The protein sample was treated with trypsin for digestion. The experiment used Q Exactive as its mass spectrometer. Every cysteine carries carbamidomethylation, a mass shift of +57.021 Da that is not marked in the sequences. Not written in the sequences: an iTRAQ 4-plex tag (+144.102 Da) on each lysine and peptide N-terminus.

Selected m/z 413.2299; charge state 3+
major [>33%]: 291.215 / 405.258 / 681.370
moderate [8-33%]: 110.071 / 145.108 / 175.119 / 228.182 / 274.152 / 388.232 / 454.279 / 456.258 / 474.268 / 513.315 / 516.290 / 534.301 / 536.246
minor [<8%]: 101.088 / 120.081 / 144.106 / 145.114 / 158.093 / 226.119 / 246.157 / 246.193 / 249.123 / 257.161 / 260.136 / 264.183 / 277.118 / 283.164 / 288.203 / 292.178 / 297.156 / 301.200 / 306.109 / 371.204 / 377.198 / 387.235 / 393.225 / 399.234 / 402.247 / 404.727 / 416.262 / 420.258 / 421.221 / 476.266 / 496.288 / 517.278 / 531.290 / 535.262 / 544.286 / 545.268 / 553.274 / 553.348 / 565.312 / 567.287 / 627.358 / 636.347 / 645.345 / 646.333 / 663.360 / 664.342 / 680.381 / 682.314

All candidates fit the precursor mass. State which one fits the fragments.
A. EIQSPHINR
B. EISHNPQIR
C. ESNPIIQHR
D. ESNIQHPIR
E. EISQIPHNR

Choose B, EISHNPQIR. Per candidate, the matched b and y ions number 5 for A, 9 for B, 2 for C, 3 for D and 5 for E.

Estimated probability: 0.99
Labelled peaks:
| m/z | ion |
|---|---|
| 110.071 | imm H |
| 145.108 | intact tag |
| 158.093 | y1-NH3 |
| 175.119 | y1 |
| 246.157 | a1 |
| 257.161 | y4++ |
| 274.152 | b1 |
| 288.203 | y2 |
| 387.235 | b2 |
| 399.234 | y3-NH3 |
| 416.262 | y3 |
| 456.258 | b3-H2O |
| 474.268 | b3 |
| 496.288 | y4-NH3 |
| 513.315 | y4 |
| 627.358 | y5 |